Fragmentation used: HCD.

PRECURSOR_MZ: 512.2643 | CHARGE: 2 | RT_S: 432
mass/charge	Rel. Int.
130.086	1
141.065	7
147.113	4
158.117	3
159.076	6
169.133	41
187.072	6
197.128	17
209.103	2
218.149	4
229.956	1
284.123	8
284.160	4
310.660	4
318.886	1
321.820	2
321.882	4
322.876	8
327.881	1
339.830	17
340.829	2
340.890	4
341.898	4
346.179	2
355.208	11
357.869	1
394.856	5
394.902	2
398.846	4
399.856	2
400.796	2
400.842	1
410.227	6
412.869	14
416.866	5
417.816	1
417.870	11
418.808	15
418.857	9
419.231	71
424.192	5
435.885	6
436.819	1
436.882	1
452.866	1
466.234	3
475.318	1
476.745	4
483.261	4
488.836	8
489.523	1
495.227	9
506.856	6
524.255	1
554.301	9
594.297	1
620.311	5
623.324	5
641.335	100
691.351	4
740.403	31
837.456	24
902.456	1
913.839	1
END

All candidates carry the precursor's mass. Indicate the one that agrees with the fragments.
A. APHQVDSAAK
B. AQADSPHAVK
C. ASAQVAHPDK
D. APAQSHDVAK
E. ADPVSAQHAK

E, namely ADPVSAQHAK. Matched b and y ions by option: 3 for A, 2 for B, 3 for C, 3 for D and 12 for E.

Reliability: high
Peak assignments:
- y_1, 147.11
- y_2, 218.15
- y_3, 355.21
- y_4, 483.26
- y_5, 554.30
- y_6, 641.34
- y_7, 740.40
- y_8, 837.46
- y_8 2+, 419.23
- y_9 2+, 476.75
- b_2, 187.07
- b_3, 284.12
- y_1-NH3, 130.09
- y_6-H2O, 623.32
- y_8-H2O 2+, 410.23
- a_2, 159.08
- int(PV-CO), 169.13
- int(PV), 197.13
- int(HA), 209.10
- int(PVS), 284.16
- int(SAQH), 424.19
- int(PVSAQH), 620.31